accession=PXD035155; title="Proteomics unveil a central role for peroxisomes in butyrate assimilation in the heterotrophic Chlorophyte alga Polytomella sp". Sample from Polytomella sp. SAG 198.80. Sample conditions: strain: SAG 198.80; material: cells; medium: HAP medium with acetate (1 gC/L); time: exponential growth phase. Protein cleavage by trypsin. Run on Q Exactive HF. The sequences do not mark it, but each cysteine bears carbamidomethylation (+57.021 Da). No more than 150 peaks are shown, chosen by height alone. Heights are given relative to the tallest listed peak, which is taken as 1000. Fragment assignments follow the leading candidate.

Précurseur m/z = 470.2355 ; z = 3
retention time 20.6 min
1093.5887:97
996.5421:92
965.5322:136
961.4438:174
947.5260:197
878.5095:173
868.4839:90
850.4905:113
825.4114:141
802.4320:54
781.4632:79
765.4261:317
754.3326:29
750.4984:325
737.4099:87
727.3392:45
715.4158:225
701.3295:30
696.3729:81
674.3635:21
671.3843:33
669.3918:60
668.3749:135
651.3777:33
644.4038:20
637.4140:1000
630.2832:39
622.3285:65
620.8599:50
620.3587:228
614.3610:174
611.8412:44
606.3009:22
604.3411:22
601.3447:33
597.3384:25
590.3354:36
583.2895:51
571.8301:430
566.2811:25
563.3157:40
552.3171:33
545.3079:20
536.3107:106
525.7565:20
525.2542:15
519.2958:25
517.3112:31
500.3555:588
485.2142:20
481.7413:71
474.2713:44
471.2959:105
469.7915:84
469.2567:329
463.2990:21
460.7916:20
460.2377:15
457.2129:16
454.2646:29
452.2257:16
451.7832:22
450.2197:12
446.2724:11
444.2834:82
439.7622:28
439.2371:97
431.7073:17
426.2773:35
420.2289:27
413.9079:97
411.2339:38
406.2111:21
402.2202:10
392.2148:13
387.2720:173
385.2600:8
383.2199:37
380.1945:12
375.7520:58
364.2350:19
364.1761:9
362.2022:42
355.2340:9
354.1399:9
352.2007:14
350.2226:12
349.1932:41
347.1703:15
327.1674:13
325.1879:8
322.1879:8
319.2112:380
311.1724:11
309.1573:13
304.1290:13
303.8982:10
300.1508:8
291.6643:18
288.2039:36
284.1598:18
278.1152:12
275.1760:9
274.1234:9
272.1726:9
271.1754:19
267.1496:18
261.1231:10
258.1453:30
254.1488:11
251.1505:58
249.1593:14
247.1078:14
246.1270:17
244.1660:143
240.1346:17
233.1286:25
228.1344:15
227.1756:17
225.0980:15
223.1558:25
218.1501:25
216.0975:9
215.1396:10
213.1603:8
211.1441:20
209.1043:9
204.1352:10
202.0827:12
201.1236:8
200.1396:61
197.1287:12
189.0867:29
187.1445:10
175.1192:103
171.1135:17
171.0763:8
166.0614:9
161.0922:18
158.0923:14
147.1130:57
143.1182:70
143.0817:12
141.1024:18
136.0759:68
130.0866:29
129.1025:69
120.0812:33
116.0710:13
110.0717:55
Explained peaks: y7 (825.4114) | y6 (696.3729) | y8++ (481.7413) | y1-H2O (129.1025) | Y immonium (136.0759) | y2-H2O (200.1396) | y1 (147.1130) | H immonium (110.0717) | y5 (583.2895) | y3 (349.1932) | y1-NH3 (130.0866) | y4 (420.2289) | y2 (218.1501) | b5-H2O (566.2811) | y9++ M+1 (525.7565) | y9++ (525.2542) | b2 (197.1287) | y4-H2O (402.2202) | y2-NH3 (201.1236)
Proposed peptide: VPYSHELYAMAK (90%)
Modified residues: none | Chemical formula: C65H97N15O18S | Theoretical neutral mass: 1407.6857 Da | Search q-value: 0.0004 | Protein: Uncharacterized protein (PPAR00522_LOCUS350, A0A7S0UMB8) | Neutral mass: 1407.685 Da